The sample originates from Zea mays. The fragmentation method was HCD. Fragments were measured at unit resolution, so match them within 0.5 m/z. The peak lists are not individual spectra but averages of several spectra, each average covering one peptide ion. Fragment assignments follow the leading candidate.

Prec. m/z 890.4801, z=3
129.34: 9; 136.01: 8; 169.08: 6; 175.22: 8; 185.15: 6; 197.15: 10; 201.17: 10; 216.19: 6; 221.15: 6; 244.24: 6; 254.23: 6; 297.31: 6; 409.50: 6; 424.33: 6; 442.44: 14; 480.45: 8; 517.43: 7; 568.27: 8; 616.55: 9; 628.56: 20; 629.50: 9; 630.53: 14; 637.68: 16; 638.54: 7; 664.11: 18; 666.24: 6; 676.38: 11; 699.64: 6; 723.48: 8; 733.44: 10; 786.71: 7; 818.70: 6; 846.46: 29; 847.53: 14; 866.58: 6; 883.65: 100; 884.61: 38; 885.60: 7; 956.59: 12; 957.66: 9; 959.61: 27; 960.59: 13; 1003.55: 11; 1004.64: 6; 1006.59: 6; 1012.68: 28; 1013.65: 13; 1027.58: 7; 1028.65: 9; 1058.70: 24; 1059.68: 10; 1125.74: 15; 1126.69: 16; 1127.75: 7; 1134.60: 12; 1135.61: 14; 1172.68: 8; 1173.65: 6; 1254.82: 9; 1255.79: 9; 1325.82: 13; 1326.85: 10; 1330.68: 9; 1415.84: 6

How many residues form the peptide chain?
A total of 26 residues.

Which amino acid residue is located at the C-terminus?
Arginine (R).

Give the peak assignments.
y(1): 175.22
y(9)(2+): 442.44
b(9)(2+): 480.45
y(5): 517.43
y(6): 630.53
b(12)(2+): 637.68
b(6): 676.38
b(7): 733.44
y(8): 786.71
b(8): 846.46
b(8) M+1: 847.53
y(9)-NH3: 866.58
y(9): 883.65
y(9) M+1: 884.61
b(9): 959.61
b(9) M+1: 960.59
y(10): 1012.68
y(10) M+1: 1013.65
b(10): 1058.70
b(10) M+1: 1059.68
y(11): 1125.74
b(11): 1172.68
b(11) M+1: 1173.65
y(12): 1254.82
y(12) M+1: 1255.79
y(13): 1325.82
y(13) M+1: 1326.85
b(14): 1415.84

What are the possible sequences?
RFADADGILVNTAAELEPGVLSAIAR
How sure: near certain, 99%
Other contenders: n/a

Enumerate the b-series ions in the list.
b6, b7, b8, b9, b10, b11, b12 and b14.

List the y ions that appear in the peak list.
y1, y5, y6, y8, y9, y10, y11, y12 and y13.